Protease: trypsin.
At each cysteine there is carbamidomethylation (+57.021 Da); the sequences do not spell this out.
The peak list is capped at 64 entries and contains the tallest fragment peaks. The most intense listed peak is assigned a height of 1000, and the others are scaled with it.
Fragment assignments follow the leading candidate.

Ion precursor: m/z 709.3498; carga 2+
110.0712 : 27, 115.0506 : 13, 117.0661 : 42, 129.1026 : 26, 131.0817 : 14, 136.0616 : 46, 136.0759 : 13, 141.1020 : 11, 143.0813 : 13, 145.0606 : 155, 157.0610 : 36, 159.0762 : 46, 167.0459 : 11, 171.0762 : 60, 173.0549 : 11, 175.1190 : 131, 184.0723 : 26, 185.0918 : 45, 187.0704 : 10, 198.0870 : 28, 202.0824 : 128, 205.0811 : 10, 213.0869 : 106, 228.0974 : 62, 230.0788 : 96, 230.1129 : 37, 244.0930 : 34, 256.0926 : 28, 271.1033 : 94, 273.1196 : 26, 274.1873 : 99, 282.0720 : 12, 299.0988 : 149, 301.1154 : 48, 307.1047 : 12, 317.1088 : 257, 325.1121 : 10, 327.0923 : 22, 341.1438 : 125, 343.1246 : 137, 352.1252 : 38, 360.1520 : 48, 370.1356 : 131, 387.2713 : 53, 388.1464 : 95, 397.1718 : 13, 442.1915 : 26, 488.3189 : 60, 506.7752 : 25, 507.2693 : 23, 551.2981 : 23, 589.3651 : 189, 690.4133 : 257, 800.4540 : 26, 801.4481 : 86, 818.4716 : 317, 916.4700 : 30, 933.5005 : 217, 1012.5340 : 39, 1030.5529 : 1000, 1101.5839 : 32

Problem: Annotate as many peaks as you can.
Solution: {"y1 +R": 175.1190, "y2 +V": 274.1873, "y3 +I": 387.2713, "y4 +T": 488.3189, "y5 +T": 589.3651, "y6 +T": 690.4133, "y7 +Q": 818.4716, "y8 +D": 933.5005, "y9 +P": 1030.5529, "y10 +A": 1101.5839, "y10^2": 551.2981, "b2 +SG": 145.0606, "b3 +G": 202.0824, "b4 +D": 317.1088, "b5 +A": 388.1464, "y7-NH3": 801.4481, "y8-NH3": 916.4700, "y9-H2O": 1012.5340, "y9-H2O^2": 506.7752, "y9-NH3^2": 507.2693, "b3-H2O": 184.0723, "b4-H2O": 299.0988, "b5-H2O": 370.1356, "a2": 117.0661, "a5": 360.1520, "internal GG": 115.0506, "internal DA-CO": 159.0762, "internal GD": 173.0549, "internal PD-CO": 185.0918, "internal DA": 187.0704, "internal PD": 213.0869, "internal GGD": 230.0788, "internal QT": 230.1129, "internal DQ": 244.0930, "internal GGDA": 301.1154, "internal PDQ": 341.1438, "internal PDQT": 442.1915}

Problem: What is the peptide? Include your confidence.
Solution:
* SGGDAPDQTTTIVR, 99%

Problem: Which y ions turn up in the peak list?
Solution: y1, y2, y3, y4, y5, y6, y7, y8, y9 and y10.

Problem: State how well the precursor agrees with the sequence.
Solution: The computed m/z is 709.3495; the error is therefore +0.4 ppm.

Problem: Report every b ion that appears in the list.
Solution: b2, b3, b4 and b5.

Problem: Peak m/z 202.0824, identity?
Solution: That peak, m/z 202.0824, is b3: the first 3 residues (SGG), charge 1+.